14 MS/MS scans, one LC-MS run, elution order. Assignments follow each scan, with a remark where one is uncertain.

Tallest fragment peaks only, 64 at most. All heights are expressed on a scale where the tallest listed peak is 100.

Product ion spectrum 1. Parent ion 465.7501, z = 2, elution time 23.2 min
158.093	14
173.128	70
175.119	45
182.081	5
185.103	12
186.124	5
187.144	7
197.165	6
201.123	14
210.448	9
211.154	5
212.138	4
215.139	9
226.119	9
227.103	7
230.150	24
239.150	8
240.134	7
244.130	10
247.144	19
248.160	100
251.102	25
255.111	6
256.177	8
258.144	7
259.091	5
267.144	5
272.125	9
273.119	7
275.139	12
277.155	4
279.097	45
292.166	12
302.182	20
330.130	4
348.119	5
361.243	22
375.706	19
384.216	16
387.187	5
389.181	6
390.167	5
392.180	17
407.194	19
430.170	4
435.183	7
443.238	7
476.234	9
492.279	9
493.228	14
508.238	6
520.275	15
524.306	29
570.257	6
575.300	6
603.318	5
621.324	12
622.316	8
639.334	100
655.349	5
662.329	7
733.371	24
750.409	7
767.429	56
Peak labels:
- y2, 248.160
- y5, 639.334
- y6, 767.429
- int DY, 279.097
- y4, 524.306
- int DY-CO, 251.102
- y2-H2O, 230.150
- y3, 361.243
- b3, 407.194
- y6-NH3(2+), 375.706
- int DYI, 392.180
- y6(2+), 384.216
- int KDYI, 520.275
- int DYIT, 493.228
- y5-H2O, 621.324
- b2-NH3, 275.139
- b2, 292.166
- int KD, 244.130
- int IT, 215.139
- y5-NH3, 622.316
- y6-NH3, 750.409
- int IT-CO, 187.144
- b4, 570.257
- b3-H2O, 389.181
- b3-NH3, 390.167
- int YI, 277.155
Suggested sequence: YKDYITK - favoured, 65% / KYDYITK - outside chance, 10%
Neutral mass: 929.486 Da

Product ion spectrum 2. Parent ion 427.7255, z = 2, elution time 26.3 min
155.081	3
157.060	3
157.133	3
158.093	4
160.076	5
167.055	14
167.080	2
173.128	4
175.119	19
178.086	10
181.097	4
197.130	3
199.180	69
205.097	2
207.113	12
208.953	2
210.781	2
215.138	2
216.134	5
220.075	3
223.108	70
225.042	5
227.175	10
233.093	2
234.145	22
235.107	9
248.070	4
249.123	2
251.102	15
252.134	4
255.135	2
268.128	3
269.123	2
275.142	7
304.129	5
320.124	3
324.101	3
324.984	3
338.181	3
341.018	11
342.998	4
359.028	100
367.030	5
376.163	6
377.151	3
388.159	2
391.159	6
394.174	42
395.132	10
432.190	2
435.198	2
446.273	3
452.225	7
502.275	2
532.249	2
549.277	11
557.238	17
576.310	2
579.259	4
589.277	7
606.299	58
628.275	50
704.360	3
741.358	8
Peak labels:
- a2, 199.180
- y5, 628.275
- y3, 394.174
- y2, 234.145
- y4, 557.238
- b2, 227.175
- y6, 741.358
- y3-H2O, 376.163
- y2-H2O, 216.134
- y3-NH3, 377.151
Suggested sequence: LIAYC[Carbamidomethyl]SK - secure, 98%
Share of listed intensity explained: 32%
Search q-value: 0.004
Neutral mass: 853.436 Da

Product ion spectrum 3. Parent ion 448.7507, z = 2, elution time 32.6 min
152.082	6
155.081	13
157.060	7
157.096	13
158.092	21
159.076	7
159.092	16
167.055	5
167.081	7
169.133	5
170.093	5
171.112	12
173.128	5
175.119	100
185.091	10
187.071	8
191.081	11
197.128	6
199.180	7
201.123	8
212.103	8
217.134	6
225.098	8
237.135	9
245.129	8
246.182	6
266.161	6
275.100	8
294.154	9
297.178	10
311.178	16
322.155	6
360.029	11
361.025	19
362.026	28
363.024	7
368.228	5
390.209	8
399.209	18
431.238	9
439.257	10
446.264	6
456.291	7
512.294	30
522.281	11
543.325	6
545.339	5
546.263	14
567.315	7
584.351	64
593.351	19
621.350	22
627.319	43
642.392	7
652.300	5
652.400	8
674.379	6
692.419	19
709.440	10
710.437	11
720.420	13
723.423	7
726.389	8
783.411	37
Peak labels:
- y1, 175.119
- y5, 627.319
- y7, 783.411
- y4, 512.294
- y1-NH3, 158.092
- y3, 399.209
- b2, 171.112
- y6, 726.389
- b6-H2O, 567.315
Suggested sequence: LGVDLSHR - secure, 99%
Share of listed intensity explained: 32%
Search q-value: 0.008
Neutral mass: 895.487 Da

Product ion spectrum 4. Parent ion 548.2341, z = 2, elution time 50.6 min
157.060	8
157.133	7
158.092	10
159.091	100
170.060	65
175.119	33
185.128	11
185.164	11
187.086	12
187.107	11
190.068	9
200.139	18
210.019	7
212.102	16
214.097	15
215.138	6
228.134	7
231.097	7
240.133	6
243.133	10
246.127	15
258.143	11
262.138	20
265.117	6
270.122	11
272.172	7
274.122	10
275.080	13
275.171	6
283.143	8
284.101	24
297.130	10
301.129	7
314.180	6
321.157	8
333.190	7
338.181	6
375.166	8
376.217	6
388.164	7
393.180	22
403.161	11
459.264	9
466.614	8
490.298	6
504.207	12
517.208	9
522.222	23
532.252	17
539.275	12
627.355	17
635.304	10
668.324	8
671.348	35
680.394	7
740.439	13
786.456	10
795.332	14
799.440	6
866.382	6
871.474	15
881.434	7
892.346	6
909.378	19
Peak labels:
- imm W, 159.091
- b2-NH3, 284.101
- y4, 522.222
- y3, 393.180
- y2, 262.138
- y7, 909.378
- y6, 795.332
- y4-H2O, 504.207
- int C[Carbamidomethyl]IE, 403.161
- y5, 635.304
- int NC[Carbamidomethyl]IE, 517.208
- y3-H2O, 375.166
- int NC[Carbamidomethyl]I, 388.164
- b2, 301.129
- y7-NH3, 892.346
Suggested sequence: WNC[Carbamidomethyl]IEMDK - secure, 99%
Share of listed intensity explained: 34%
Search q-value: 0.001
Neutral mass: 1094.454 Da

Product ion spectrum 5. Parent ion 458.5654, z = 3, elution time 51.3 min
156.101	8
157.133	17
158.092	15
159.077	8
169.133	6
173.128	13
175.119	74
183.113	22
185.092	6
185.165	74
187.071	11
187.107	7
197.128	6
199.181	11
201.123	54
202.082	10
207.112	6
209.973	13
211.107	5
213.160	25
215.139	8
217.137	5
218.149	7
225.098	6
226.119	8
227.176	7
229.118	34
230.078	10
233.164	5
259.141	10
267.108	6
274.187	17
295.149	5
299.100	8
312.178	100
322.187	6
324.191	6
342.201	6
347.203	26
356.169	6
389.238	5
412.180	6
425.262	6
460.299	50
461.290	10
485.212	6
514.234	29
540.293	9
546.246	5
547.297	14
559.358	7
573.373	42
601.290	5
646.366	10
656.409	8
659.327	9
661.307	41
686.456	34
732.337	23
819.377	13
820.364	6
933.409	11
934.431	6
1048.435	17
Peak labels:
- y2, 312.178
- a2, 185.165
- y1, 175.119
- int LD-CO, 201.123
- y5, 661.307
- int LD, 229.118
- y4, 514.234
- b2, 213.160
- y6, 732.337
- y9, 1048.435
- y1-NH3, 158.092
- y7, 819.377
- y8, 933.409
- int NS, 202.082
- int DN, 230.078
- int SA, 159.077
- y2-NH3, 295.149
Suggested sequence: IVLDNSAFSDHR - secure, 99%
Share of listed intensity explained: 52%
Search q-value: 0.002
Neutral mass: 1372.674 Da

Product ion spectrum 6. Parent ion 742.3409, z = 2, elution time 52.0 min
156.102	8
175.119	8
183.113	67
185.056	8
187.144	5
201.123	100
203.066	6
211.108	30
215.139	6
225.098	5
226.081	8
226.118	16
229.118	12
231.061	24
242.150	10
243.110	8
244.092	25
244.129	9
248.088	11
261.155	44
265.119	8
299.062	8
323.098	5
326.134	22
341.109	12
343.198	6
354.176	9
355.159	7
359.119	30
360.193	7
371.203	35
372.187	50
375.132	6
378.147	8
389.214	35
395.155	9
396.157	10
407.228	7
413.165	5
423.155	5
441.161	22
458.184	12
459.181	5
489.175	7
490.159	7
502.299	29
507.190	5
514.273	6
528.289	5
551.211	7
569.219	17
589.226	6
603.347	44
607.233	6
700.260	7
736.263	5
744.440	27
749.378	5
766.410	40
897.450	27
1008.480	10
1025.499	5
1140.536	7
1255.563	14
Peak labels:
- a2, 201.123
- y3-NH3, 372.187
- y5, 603.347
- y2, 261.155
- y6, 766.410
- y3-H2O, 371.203
- y3, 389.214
- b2-H2O, 211.108
- int DDQ, 359.119
- y4, 502.299
- y7, 897.450
- int DQ, 244.092
- int DD, 231.061
- b3-H2O, 326.134
- b4-H2O, 441.161
- b5-H2O, 569.219
- y10, 1255.563
- b2, 229.118
- int VDDQ, 458.184
- int MYT, 396.157
- y8-NH3, 1008.480
- int IQ, 242.150
- y2-NH3, 244.129
- int QN, 243.110
- int YT, 265.119
- int MYT-H2O, 378.147
- b6-H2O, 700.260
- y9, 1140.536
- int DDQM, 490.159
- int DD-CO, 203.066
- int TIQ, 343.198
- int TI, 215.139
- int DQM, 375.132
- y6-NH3, 749.378
- int TI-CO, 187.144
- y8, 1025.499
Suggested sequence: EVDDQMYTIQNK - secure, 99%
Share of listed intensity explained: 72%
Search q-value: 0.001
Neutral mass: 1482.667 Da

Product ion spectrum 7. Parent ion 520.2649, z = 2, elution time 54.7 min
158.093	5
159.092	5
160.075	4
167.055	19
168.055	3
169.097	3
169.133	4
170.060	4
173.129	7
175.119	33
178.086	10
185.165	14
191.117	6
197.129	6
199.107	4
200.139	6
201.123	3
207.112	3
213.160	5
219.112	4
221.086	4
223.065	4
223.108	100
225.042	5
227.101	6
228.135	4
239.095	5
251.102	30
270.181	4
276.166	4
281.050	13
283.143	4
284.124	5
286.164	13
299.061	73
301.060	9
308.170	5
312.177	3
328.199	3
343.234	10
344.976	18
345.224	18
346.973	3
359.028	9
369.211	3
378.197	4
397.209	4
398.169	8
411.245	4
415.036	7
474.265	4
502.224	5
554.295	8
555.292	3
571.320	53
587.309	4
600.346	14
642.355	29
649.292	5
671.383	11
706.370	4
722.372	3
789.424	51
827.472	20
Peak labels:
- a2, 223.108
- y5, 571.320
- y7, 789.424
- y1, 175.119
- b2, 251.102
- y6, 642.355
- y3, 345.224
- y5(2+), 286.164
- b3, 398.169
- y5-NH3, 554.295
- int PE, 227.101
- int FA-CO, 191.117
- y1-NH3, 158.093
- int PEG, 284.124
- y4, 474.265
- int PE-CO, 199.107
- int PEGI, 397.209
- int FA, 219.112
- y3-NH3, 328.199
- int AP, 169.097
Suggested sequence: SYFAPEGIR - secure, 99%
Share of listed intensity explained: 52%
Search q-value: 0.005
Neutral mass: 1038.515 Da

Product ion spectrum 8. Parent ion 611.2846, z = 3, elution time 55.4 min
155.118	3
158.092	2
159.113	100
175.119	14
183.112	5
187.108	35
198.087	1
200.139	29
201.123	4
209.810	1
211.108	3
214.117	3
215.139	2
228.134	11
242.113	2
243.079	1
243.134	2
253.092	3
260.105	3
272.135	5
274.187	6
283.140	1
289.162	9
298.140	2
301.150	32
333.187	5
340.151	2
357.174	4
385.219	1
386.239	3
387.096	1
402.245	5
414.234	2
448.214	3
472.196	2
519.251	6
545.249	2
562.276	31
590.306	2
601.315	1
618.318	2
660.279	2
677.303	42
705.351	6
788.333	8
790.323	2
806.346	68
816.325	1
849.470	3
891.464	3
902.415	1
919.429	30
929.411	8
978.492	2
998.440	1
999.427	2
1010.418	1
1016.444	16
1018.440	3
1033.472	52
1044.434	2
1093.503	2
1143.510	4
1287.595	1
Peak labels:
- y6-NH3(2+), 301.150
- y1, 175.119
- y5, 519.251
- y7, 705.351
- y3, 333.187
- b2, 260.105
- y4, 448.214
- y6, 618.318
- y11, 1093.503
- b4, 545.249
- y1-NH3, 158.092
- b9-H2O, 1010.418
- y13, 1287.595
Suggested sequence: VC[Carbamidomethyl]WVGHDSSVSVADASR - probable, 90%
Share of listed intensity explained: 13%
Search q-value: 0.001
Neutral mass: 1830.832 Da

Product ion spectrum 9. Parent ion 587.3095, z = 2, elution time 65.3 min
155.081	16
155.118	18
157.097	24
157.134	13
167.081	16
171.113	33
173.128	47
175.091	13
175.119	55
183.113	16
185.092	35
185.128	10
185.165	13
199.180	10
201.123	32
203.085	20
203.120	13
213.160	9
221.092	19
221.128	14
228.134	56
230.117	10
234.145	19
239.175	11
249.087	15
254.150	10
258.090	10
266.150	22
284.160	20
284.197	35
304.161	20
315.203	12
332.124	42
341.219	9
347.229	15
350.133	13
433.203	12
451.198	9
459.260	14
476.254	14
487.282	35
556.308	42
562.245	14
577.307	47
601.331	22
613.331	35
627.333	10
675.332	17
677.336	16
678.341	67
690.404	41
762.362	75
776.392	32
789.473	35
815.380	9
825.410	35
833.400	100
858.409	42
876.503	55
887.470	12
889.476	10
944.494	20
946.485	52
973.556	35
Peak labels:
- y7, 833.400
- y6, 762.362
- b3, 228.134
- y1, 175.119
- y8, 946.485
- int VLA, 284.197
- y2, 304.161
- y5, 675.332
- y4, 562.245
- y3, 433.203
- b4, 341.219
Suggested sequence: AGVLASLEEER - secure, 99%
Share of listed intensity explained: 27%
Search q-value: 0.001
Neutral mass: 1172.604 Da

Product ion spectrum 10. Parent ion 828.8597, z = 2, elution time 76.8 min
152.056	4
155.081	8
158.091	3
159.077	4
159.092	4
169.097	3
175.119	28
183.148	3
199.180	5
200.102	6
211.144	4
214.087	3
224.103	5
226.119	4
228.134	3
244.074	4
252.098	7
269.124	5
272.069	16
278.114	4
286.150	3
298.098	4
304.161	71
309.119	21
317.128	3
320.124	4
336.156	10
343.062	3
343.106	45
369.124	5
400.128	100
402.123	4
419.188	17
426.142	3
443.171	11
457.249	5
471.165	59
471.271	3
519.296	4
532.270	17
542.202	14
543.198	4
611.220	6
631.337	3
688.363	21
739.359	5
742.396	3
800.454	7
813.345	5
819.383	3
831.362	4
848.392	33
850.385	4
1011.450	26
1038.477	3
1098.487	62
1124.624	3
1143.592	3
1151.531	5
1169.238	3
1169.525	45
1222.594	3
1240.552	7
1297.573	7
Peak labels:
- b4-NH3, 400.128
- y2, 304.161
- y9, 1098.487
- b5-NH3, 471.165
- y10, 1169.525
- b3-NH3, 343.106
- y7, 848.392
- y1, 175.119
- y8, 1011.450
- y6, 688.363
- y4, 532.270
- y3, 419.188
- b2-NH3, 272.069
- b6-NH3, 542.202
- y12, 1297.573
- y11, 1240.552
- int AGA, 200.102
- y7-NH3, 831.362
- int AS, 159.077
- y5, 631.337
- y1-NH3, 158.091
- int C[Carbamidomethyl]GV, 317.128
- y2-H2O, 286.150
Suggested sequence: QC[Carbamidomethyl]AGAASYC[Carbamidomethyl]GVLDER - secure, 99%
Share of listed intensity explained: 75%
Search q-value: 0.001
Neutral mass: 1655.705 Da

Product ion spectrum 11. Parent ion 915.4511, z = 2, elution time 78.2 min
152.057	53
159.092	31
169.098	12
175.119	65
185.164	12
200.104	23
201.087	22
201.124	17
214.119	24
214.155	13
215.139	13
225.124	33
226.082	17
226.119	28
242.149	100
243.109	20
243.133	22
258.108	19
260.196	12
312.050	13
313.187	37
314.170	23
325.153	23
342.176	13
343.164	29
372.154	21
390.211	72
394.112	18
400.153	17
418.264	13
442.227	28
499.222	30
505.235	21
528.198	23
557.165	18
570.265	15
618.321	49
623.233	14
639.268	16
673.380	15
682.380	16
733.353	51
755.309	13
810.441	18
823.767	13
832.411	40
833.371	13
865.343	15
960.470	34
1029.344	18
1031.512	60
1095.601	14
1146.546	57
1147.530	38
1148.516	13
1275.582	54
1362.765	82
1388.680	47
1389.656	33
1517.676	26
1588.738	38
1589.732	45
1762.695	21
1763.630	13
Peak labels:
- b2, 242.149
- y3, 390.211
- y1, 175.119
- y9, 1031.512
- y10, 1146.546
- y11, 1275.582
- y6, 733.353
- y5, 618.321
- y12, 1388.680
- y14 iso1, 1589.732
- y7, 832.411
- y14, 1588.738
- b3, 313.187
- y8, 960.470
- b2-NH3, 225.124
- int QVD, 343.164
- b4, 442.227
- int AEL, 314.170
- int QA, 200.104
- int AE, 201.087
- int EL, 243.133
- y4, 505.235
- a2, 214.155
- int EL-CO, 215.139
Suggested sequence: LQAELEDAQVDIDTNR - secure, 99%
Share of listed intensity explained: 54%
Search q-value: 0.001
Neutral mass: 1828.888 Da

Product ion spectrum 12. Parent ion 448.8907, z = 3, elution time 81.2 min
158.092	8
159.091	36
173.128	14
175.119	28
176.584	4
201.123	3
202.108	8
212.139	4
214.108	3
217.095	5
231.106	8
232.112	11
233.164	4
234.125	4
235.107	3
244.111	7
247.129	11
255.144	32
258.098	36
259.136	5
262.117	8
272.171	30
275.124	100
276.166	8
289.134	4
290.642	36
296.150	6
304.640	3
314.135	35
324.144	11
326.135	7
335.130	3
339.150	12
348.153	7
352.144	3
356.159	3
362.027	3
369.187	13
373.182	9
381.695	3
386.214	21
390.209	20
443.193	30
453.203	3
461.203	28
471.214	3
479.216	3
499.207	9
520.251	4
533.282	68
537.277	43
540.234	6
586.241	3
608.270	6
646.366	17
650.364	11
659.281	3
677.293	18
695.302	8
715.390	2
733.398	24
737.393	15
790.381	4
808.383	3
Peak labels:
- b2, 275.124
- y4, 537.277
- imm W, 159.091
- b3-H2O, 443.193
- b3, 461.203
- y1, 175.119
- y3, 390.209
- b5-H2O, 677.293
- y6, 737.393
- int SL-CO, 173.128
- b5-H2O(2+), 339.150
- y5, 650.364
- int HW, 324.144
- a2, 247.129
- y3-NH3, 373.182
- b3(2+), 231.106
- int FN, 262.117
- y2, 276.166
- b5, 695.302
- y1-NH3, 158.092
- b5(2+), 348.153
- int HW-CO, 296.150
- b4, 608.270
- int FS-H2O, 217.095
- y2-NH3, 259.136
- y4-NH3, 520.251
- b6-H2O, 790.381
- int FN-CO, 234.125
- int SL, 201.123
- b4(2+), 304.640
- int HWF, 471.214
- b6, 808.383
- int FS, 235.107
Suggested sequence: HHWFSLFNTR - secure, 99%
Share of listed intensity explained: 54%
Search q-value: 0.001
Neutral mass: 1343.650 Da

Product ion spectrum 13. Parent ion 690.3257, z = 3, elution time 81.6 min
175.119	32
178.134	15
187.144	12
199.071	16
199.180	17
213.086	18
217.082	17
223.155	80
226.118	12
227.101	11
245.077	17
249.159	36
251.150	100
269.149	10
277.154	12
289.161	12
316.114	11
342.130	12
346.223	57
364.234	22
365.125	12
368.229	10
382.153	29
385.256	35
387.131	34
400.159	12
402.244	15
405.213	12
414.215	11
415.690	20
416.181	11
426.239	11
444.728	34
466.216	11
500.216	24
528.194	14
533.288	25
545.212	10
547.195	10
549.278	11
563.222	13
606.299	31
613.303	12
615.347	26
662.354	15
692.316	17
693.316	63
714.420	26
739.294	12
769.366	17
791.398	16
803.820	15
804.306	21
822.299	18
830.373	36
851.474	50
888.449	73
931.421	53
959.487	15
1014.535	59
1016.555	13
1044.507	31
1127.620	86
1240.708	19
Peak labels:
- y7, 888.449
- a2, 249.159
- y7(2+), 444.728
- y6, 791.398
- y5, 662.354
- y8, 959.487
- b2, 277.154
- b3, 405.213
Suggested sequence: YIQATDMSEAAPEC[Carbamidomethyl]ILEK - probable, 90%
Share of listed intensity explained: 13%
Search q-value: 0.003
Neutral mass: 2067.955 Da

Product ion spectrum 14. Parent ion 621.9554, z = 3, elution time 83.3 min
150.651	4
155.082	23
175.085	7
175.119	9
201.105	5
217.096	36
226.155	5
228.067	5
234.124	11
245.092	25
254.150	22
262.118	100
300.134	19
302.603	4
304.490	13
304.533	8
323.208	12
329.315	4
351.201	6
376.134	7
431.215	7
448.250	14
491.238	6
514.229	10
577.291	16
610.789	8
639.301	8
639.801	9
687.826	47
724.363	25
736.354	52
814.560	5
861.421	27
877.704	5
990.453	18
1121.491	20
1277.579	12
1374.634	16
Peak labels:
- b2, 262.118
- y13(2+), 736.354
- y12(2+), 687.826
- y7, 861.421
- y6, 724.363
- b2-NH3, 245.092
- int PG, 155.082
- int PGV, 254.150
- y9, 1121.491
- y8, 990.453
- y12, 1374.634
- y5, 577.291
- y4, 448.250
- y11, 1277.579
- a2, 234.124
- int PGVME, 514.229
- y1, 175.119
- y11(2+) iso1, 639.801
- y11(2+), 639.301
- y10(2+), 610.789
- y7(2+), 431.215
- b3-NH3, 376.134
- y13(3+), 491.238
- int PPGV, 351.201
Suggested sequence: FNMPPGVMEHFETATR - secure, 99%
Share of listed intensity explained: 79%
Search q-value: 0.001
Neutral mass: 1862.844 Da

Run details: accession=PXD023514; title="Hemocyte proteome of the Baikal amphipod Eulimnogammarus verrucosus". Hemocyte protein extracted in Tris buffer with PMSF and protease inhibitors (with or without 0.2% SDS), TCA/acetone precipitation, trypsin digestion, ZipTip desalting, 120 min LC gradient on Q Exactive Orbitrap. Sample conditions: organism: Eulimnogammarus verrucosus; material: hemocytes. The proteins were cleaved with trypsin. Analysis was carried out on Q Exactive.